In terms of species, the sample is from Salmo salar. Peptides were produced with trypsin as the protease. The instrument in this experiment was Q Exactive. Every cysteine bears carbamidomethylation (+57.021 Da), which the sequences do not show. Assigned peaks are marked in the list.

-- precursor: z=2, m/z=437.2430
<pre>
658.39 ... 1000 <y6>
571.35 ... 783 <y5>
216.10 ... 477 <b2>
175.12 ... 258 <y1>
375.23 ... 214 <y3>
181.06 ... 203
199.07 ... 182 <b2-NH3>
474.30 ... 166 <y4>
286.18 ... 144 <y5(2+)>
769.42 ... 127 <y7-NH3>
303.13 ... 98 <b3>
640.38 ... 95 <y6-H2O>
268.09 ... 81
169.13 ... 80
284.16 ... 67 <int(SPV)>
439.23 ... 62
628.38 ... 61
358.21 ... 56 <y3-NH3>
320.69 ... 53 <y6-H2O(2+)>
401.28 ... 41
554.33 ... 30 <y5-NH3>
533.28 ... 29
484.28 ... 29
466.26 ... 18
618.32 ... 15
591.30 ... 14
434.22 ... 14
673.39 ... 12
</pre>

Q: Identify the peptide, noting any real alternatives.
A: SQSPVSLR (near certain)